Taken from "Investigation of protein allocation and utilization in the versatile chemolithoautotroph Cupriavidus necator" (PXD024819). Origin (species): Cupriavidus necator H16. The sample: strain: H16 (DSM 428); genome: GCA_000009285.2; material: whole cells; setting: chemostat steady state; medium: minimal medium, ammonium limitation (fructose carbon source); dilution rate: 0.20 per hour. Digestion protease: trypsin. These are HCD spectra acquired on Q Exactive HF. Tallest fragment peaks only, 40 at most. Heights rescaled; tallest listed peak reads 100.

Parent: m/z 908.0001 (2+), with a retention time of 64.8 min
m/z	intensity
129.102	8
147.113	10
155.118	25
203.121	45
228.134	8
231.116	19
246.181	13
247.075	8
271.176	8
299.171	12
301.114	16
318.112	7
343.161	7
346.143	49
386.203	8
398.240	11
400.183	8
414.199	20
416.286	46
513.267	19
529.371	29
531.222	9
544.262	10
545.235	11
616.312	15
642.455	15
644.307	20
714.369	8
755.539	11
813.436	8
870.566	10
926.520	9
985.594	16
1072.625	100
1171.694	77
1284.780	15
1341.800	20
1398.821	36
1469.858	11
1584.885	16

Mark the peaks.
1072.625 (y(10)); 1171.694 (y(11)); 346.143 (b(3)); 416.286 (y(4)); 203.121 (a(2)); 1398.821 (y(14)); 529.371 (y(5)); 644.307 (b(7)); 1341.800 (y(13)); 231.116 (b(2)); 1584.885 (y(16)); 301.114 (int(DAGG)); 985.594 (y(9)); 642.455 (y(6)); 1284.780 (y(12)); 616.312 (a(7)); 246.181 (y(2)); 299.171 (int(AGGL)); 755.539 (y(7)); 1469.858 (y(15)); 147.113 (y(1)); 870.566 (y(8)); 531.222 (b(6)); 247.075 (int(MD)); 228.134 (int(GGL)); 129.102 (y(1)-H2O); 318.112 (int(MDA))

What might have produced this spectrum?
VMDAGGLVSDDIIIGLVK [0.99]

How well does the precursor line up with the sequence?
theoretical_mz=908.0002; error=-0.2 ppm.